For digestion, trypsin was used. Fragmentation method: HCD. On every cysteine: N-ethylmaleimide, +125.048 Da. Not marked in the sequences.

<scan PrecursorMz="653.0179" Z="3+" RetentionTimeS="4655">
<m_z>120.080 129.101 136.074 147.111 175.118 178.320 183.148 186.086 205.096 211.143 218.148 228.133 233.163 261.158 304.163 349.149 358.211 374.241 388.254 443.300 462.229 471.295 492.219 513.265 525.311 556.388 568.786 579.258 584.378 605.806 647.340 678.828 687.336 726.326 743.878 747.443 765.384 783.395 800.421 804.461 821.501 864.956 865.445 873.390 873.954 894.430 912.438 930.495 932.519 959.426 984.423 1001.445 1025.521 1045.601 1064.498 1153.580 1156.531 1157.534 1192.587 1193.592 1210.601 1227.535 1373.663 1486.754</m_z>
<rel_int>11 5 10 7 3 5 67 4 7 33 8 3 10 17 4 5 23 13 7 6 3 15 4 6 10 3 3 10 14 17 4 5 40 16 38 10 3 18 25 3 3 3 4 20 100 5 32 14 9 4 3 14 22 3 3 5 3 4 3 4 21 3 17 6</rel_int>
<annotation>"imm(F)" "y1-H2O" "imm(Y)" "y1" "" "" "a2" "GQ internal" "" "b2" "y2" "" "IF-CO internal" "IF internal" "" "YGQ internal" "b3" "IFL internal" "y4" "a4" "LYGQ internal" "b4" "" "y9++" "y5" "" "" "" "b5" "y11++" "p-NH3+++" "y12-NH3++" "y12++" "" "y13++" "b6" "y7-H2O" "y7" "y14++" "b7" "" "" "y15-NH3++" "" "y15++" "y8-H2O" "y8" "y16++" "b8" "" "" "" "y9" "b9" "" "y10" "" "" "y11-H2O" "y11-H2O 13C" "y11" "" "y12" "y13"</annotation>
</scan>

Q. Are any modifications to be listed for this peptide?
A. The answer is no.

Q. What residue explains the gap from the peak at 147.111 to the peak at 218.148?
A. It works out to 71.037, which fits alanine (A) (residue mass 71.037).

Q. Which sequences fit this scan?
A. {"PIFLLYGQLEEEHGLAK": "99%"}

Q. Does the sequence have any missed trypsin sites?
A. Count: 0.

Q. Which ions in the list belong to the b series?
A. b2, b3, b4, b5, b6, b7, b8 and b9.